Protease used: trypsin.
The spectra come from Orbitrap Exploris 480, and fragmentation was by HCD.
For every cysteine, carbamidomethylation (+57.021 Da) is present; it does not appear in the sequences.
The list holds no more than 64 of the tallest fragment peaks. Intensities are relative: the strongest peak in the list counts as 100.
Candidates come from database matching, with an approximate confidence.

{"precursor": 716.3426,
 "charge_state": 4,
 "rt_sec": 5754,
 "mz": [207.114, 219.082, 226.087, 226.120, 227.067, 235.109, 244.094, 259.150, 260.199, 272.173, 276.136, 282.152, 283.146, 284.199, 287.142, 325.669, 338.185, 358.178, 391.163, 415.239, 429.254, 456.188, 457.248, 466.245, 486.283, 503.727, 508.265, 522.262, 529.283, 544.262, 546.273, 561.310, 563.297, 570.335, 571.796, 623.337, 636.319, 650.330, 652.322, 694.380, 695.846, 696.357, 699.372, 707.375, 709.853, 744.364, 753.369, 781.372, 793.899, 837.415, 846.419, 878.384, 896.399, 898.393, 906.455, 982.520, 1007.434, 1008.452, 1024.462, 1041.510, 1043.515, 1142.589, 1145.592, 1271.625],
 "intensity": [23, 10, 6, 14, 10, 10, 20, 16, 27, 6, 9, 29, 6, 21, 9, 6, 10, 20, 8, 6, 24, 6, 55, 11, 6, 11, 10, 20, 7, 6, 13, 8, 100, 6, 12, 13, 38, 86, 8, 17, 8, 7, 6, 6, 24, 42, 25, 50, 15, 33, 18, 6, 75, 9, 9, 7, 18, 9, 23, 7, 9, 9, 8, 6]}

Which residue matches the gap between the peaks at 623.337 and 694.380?
Difference 71.043, in line with alanine (A) (residue mass 71.037).

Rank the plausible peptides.
AIVMAHAPDHVEFSVSFQDMSPQYR
Reliability: 99%

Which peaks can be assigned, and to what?
207.114 is int. FS-CO, 219.082 is int. MS, 226.120 is int. PQ, 235.109 is int. FS, 244.094 is int. QD, 276.136 is int. FQ, 282.152 is y4 2+, 284.199 is b3, 325.669 is y5 2+, 338.185 is y2, 391.163 is int. FQD, 415.239 is b4, 466.245 is y3, 486.283 is b5, 503.727 is y8-H2O 2+, 522.262 is b10 2+, 546.273 is y4-NH3, 563.297 is y4, 571.796 is b11 2+, 623.337 is b6, 636.319 is b12 2+, 650.330 is y5, 694.380 is b7, 709.853 is b13 2+, 744.364 is b14-H2O 2+, 753.369 is b14 2+, 781.372 is y6, 793.899 is b15-H2O 2+, 837.415 is b16-H2O 2+, 846.419 is b16 2+, 878.384 is y7-H2O, 896.399 is y7, 906.455 is b9, 1007.434 is y8-NH3, 1024.462 is y8, 1043.515 is b10, 1142.589 is b11, 1271.625 is b12

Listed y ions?
y2, y3, y4, y5, y6, y7 and y8.

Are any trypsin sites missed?
Zero missed sites.

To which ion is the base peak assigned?
The ion at m/z 563.297 is y4, corresponding to the last 4 residues (PQYR), charge 1+.